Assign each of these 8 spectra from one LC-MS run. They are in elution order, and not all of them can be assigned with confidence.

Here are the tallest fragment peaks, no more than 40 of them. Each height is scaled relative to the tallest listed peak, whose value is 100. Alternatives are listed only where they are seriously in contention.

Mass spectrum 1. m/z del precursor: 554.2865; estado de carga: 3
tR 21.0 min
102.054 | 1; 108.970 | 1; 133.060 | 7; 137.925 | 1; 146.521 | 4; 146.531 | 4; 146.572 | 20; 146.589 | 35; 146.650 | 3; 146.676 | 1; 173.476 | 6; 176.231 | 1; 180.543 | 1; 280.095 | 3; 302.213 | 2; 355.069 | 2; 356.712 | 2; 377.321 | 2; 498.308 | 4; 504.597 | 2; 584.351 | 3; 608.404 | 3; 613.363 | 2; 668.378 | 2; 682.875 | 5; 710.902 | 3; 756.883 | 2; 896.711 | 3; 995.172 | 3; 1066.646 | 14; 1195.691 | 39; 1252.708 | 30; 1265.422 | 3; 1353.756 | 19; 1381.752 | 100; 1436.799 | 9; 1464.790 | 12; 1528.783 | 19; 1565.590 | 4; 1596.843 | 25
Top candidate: REARAKVIAAEGEM[Oxidation]N
Assignment confidence: 50%
Next best: REARAKVLAAEGEM[Oxidation]N (50%)
Leucine and isoleucine cannot be told apart here.
Peak assignments, taking the likeliest candidate: y(1) +N = 133.06 | y(2) +M[Oxidation] = 280.10 | b(6)(2+) = 356.71 | b(9)(2+) +VIA = 498.31 | b(10) +A = 1066.65 | b(11) +E = 1195.69 | b(12) +G = 1252.71 | b(13) +E = 1381.75 | b(14) +M[Oxidation] = 1528.78 | b(14)-CH4SO = 1464.79 | a(13) = 1353.76 | immonium E = 102.05

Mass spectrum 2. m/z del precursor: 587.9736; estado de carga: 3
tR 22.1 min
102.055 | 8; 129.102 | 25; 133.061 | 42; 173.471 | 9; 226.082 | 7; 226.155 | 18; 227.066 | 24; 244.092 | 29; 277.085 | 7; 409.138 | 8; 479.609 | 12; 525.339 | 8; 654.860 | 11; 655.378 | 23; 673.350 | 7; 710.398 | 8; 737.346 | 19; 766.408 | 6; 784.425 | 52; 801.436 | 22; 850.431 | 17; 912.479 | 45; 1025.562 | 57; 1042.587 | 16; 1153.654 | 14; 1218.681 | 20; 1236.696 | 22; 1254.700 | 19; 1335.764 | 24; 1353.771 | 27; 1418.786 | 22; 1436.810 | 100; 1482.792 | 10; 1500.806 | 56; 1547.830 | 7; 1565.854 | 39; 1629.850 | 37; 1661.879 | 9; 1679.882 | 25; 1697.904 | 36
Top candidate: KPKATEEQLKTVM[Oxidation]EN
Assignment confidence: 99%
Modifications: oxidation on M13; Chemical formula: C74H128N20O27S
Peak assignments: y(1) +N = 133.06 | y(3) +M[Oxidation]E = 409.14 | y(6) +KTV = 737.35 | y(7) +L = 850.43 | b(2) +KP = 226.16 | b(6) = 655.38 | b(7) +E = 784.43 | b(8) +Q = 912.48 | b(9) +L = 1025.56 | b(10) +K = 1153.65 | b(11) +T = 1254.70 | b(12) +V = 1353.77 | b(13) +M[Oxidation] = 1500.81 | b(14) +E = 1629.85 | y(2)-H2O = 244.09 | y(6)-CH4SO = 673.35 | b(7)-H2O = 766.41 | b(11)-H2O = 1236.70 | b(12)-H2O = 1335.76 | b(13)-CH4SO = 1436.81 | b(13)-H2O = 1482.79 | b(14)-CH4SO = 1565.85 | internal M[Oxidation]E = 277.09 | immonium E = 102.06

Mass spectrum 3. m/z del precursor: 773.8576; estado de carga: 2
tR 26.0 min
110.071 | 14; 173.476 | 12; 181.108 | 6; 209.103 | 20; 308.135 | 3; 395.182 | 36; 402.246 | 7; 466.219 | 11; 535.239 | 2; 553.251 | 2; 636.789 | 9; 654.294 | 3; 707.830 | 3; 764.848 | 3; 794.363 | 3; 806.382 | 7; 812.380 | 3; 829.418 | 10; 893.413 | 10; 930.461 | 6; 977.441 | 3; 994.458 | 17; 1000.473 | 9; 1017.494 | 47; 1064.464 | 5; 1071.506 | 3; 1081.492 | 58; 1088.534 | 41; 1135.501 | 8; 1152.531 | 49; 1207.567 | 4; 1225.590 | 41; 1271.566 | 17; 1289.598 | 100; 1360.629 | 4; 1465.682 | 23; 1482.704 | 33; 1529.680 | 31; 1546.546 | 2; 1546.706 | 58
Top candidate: WAHASTSAM[Oxidation]ADRIN
Assignment confidence: 99%
Modifications: oxidation on M9; Chemical formula: C64H99N21O22S
Peak assignments: y(3) +RIN = 402.25 | y(7) = 806.38 | y(8) +S = 893.41 | y(9) +T = 994.46 | y(10) +S = 1081.49 | y(11) +A = 1152.53 | y(12) +H = 1289.60 | y(13) +A = 1360.63 | b(3) +WAH = 395.18 | b(4) +A = 466.22 | b(5) +S = 553.25 | b(6) +T = 654.29 | b(13)(2+) = 707.83 | y(8)-CH4SO = 829.42 | y(9)-CH4SO = 930.46 | y(9)-NH3 = 977.44 | y(10)-CH4SO = 1017.49 | y(10)-NH3 = 1064.46 | y(11)-CH4SO = 1088.53 | y(11)-NH3 = 1135.50 | y(12)-CH4SO = 1225.59 | y(12)-NH3(2+) = 636.79 | b(5)-H2O = 535.24 | b(8)-H2O = 794.36 | parent-H2O(2+) = 764.85 | parent = 1546.71 | internal AH-CO = 181.11 | internal AH = 209.10 | immonium H = 110.07

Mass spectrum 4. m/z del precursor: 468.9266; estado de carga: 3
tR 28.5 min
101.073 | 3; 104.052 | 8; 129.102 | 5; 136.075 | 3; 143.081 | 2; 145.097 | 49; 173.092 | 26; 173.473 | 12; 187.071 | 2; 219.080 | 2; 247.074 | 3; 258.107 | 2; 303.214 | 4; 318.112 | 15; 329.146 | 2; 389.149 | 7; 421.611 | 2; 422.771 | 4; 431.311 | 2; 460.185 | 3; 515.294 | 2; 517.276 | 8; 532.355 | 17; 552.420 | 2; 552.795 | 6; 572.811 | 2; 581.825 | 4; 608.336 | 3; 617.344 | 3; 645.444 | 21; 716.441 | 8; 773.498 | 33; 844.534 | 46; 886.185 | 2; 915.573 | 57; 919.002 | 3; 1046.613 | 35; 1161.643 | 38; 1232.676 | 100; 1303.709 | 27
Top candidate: TAADMAAQITKRK
Assignment confidence: 99%
Modifications: none; Chemical formula: C58H105N19O19S
Peak assignments: y(2) +RK = 303.21 | y(3) +K = 431.31 | y(4) +T = 532.36 | y(5) +I = 645.44 | y(6) +Q = 773.50 | y(7) +A = 844.53 | y(7)(2+) = 422.77 | y(8) +A = 915.57 | y(9) +M = 1046.61 | y(10) +D = 1161.64 | y(11) +A = 1232.68 | y(12) +A = 1303.71 | b(2) +TA = 173.09 | y(1)-H2O = 129.10 | y(9)-NH3(2+) = 515.29 | y(10)-NH3(2+) = 572.81 | a(2) = 145.10 | internal AA = 143.08 | internal AD = 187.07 | internal DM-CO = 219.08 | internal DM = 247.07 | internal AAD = 258.11 | internal ADM = 318.11 | internal AADM = 389.15 | immonium M = 104.05

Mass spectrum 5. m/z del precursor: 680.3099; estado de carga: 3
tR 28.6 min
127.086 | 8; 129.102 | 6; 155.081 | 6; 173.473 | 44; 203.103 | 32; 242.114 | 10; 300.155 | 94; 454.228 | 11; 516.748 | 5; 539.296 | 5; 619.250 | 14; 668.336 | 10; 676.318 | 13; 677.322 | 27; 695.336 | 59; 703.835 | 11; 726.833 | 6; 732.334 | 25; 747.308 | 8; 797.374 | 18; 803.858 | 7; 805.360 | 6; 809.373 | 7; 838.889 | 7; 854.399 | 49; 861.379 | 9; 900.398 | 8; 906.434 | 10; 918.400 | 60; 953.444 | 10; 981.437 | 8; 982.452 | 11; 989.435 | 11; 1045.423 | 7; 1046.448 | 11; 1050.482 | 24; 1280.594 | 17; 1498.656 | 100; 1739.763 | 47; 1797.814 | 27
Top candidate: GPSPPSTAPGGSGAGEERM[Oxidation]PPS
Assignment confidence: 99%
Modifications: oxidation on M19; Chemical formula: C83H131N25O33S
Peak assignments: y(2) +PS = 203.10 | y(3) +P = 300.16 | y(6) +ERM[Oxidation] = 732.33 | y(7) +E = 861.38 | y(8) +G = 918.40 | y(9) +A = 989.44 | y(10) +G = 1046.45 | y(19) = 1797.81 | b(2) +GP = 155.08 | b(3) +S = 242.11 | b(8) = 695.34 | b(11) +PGG = 906.43 | b(13) +SG = 1050.48 | b(19) = 1739.76 | y(5)-CH4SO = 539.30 | y(6)-CH4SO = 668.34 | y(7)-CH4SO = 797.37 | y(8)-CH4SO = 854.40 | y(14)-CH4SO = 1280.59 | y(16)-H2O = 1498.66 | y(21)-H2O(2+) = 982.45 | b(8)-H2O = 677.32 | a(2) = 127.09 | internal PPSTA = 454.23

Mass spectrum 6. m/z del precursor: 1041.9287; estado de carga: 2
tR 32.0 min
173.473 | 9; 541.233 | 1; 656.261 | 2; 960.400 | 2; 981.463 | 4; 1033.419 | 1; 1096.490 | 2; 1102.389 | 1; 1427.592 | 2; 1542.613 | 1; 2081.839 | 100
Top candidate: GPRDDDESDDTLEENRGY
Assignment confidence: 60%
Peak assignments: y(8) = 981.46 | y(9) +D = 1096.49 | y(12) +ESD = 1427.59 | y(13) +D = 1542.61 | b(5) = 541.23 | b(6) +D = 656.26 | b(10) = 1102.39 | parent-NH3(2+) = 1033.42

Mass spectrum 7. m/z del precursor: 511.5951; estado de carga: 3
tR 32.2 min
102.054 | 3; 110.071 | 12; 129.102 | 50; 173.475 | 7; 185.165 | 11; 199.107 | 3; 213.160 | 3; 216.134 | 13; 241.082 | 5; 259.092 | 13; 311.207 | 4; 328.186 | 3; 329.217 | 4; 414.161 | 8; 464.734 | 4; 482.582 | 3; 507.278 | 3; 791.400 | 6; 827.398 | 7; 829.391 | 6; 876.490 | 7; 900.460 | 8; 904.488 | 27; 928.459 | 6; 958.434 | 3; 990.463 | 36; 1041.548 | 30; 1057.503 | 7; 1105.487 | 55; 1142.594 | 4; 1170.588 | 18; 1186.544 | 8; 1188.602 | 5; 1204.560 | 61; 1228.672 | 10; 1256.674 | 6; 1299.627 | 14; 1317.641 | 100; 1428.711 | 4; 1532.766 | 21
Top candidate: SKLVDYARSVHEE
Assignment confidence: 99%
Modifications: none; Chemical formula: C66H105N19O23
Peak assignments: y(3) +HEE = 414.16 | y(7) = 827.40 | y(8) +Y = 990.46 | y(9) +D = 1105.49 | y(10) +V = 1204.56 | y(11) +L = 1317.64 | y(12)(3+) +K = 482.58 | b(2) +SK = 216.13 | b(3) +L = 329.22 | b(11) = 1256.67 | y(2)-H2O = 259.09 | y(10)-H2O = 1186.54 | y(11)-H2O = 1299.63 | y(12)-NH3 = 1428.71 | b(2)-NH3 = 199.11 | b(3)-H2O = 311.21 | a(11) = 1228.67 | parent = 1532.77 | internal LV-CO = 185.17 | internal LV = 213.16 | internal LVD = 328.19 | immonium E = 102.05 | immonium H = 110.07

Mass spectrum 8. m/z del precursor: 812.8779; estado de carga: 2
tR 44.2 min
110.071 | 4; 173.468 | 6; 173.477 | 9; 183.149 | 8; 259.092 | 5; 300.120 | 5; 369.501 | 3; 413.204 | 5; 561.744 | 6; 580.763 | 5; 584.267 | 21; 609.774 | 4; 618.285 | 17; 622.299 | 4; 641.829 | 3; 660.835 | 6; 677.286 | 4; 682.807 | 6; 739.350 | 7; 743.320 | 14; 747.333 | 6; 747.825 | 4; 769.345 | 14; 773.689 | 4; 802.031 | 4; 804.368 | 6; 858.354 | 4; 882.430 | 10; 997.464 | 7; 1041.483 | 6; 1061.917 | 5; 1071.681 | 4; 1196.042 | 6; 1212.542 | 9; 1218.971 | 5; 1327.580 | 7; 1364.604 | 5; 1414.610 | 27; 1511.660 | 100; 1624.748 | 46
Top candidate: LPSDSQDLGQHGLEE
Assignment confidence: 99%
Modifications: none; Chemical formula: C67H105N19O28
Peak assignments: y(5) = 584.27 | y(7) +GQ = 769.35 | y(8) +L = 882.43 | y(9) +D = 997.46 | y(11) +SQ = 1212.54 | y(12) +D = 1327.58 | y(13) +S = 1414.61 | y(14) +P = 1511.66 | b(4) = 413.20 | b(7) +SQD = 743.32 | b(10) +LGQ = 1041.48 | b(12)(2+) +HG = 618.29 | b(14)(2+) +LE = 739.35 | y(2)-H2O = 259.09 | y(14)-H2O(2+) = 747.33 | y(14)-NH3(2+) = 747.83 | b(11)-H2O(2+) = 580.76 | b(12)-NH3(2+) = 609.77 | a(2) = 183.15 | parent-NH3(2+) = 804.37 | parent = 1624.75 | internal PSD = 300.12 | immonium H = 110.07

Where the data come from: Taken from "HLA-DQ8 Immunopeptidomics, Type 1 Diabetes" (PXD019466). The analysed material came from Homo sapiens. Peptides presented by HLA-DQ8 were immunopurified from one EBV-transformed B lymphoblastoid cell line to identify linear, spliced and modified peptides. The design is a single sample split into HPLC fractions, with no comparison between conditions. Cells lysed, HLA-DQ purified with anti-DQ antibody (SPV-L3), peptides eluted with acetic acid, RP-HPLC fractionated, concatenated fractions analysed by nanoLC on Orbitrap Fusion, data-dependent acquisition. Experimental condition: material: B lymphoblastoid cells (EBV-transformed), HLA-DQ8 immunopurified peptides; extract: anti-HLA-DQ immunoaffinity, acid elution. There was no protease digestion in this experiment. The instrument was Orbitrap Fusion.